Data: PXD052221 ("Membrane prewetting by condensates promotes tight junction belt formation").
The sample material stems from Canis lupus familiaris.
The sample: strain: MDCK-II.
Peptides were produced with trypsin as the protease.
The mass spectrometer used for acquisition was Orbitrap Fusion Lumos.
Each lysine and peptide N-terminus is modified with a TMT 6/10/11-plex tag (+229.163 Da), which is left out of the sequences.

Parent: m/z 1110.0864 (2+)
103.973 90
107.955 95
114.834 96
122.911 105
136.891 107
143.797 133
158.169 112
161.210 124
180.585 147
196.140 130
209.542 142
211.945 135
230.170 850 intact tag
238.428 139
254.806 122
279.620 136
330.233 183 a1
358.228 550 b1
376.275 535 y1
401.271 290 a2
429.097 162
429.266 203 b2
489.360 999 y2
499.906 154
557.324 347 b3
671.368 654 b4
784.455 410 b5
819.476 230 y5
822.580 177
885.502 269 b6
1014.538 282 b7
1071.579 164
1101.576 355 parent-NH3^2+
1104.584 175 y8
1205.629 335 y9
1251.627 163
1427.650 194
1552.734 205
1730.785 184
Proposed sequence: QAQNLTETGNNTNDLK 99%
Chemical formula: C86[13C]8H157N25[15N]2O34 | Precursor error: -0.6 ppm | Intensity explained: 67% | Bonds covered: 11 of 15 | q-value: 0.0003 | Precursor neutral mass: 2218.158 Da